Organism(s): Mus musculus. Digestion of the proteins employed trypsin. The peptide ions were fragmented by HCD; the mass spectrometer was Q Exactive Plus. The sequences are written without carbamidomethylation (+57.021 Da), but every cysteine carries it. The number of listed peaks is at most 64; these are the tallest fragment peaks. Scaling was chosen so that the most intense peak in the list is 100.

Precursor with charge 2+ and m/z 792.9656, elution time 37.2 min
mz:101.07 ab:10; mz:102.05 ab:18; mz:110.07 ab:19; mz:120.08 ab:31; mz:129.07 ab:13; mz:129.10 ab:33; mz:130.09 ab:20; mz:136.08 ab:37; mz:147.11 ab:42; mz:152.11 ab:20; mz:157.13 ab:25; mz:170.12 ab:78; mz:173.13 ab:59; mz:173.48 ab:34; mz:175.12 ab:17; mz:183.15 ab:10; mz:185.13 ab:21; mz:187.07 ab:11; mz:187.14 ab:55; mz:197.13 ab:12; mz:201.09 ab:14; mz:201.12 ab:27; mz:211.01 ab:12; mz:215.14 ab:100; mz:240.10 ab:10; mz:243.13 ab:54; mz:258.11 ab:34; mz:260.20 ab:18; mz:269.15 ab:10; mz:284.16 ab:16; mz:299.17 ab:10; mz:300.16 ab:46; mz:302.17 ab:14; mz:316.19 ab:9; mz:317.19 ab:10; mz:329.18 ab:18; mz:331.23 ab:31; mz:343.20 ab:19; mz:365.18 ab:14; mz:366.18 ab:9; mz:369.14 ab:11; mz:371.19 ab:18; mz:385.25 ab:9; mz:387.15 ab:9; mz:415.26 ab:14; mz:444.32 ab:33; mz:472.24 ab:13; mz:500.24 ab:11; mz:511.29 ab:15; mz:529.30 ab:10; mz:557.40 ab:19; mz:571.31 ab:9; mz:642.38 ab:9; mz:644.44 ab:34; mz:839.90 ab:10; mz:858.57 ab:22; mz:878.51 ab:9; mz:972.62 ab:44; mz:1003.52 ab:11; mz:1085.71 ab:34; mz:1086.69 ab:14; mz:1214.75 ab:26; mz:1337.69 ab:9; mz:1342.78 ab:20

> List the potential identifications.
LEGAEINK[hydroxyisobutyryl]SLLALK (prob. 90%)

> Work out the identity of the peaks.
147.11 -> y1 | 260.20 -> y2 | 331.23 -> y3 | 444.32 -> y4 | 557.40 -> y5 | 644.44 -> y6 | 858.57 -> y7 | 972.62 -> y8 | 1085.71 -> y9 | 1214.75 -> y10 | 1342.78 -> y12 | 243.13 -> b2 | 300.16 -> b3 | 371.19 -> b4 | 500.24 -> b5 | 571.31 -> b10(2+) | 129.10 -> y1-H2O | 130.09 -> y1-NH3 | 215.14 -> a2 | 343.20 -> a4 | 472.24 -> a5 | 240.10 -> int EGA-H2O | 258.11 -> int EGA | 385.25 -> int SLLA | 387.15 -> int EGAE | 415.26 -> int K[hydroxyisobutyryl]SL | 529.30 -> int INK[hydroxyisobutyryl]S | 102.05 -> Imm-E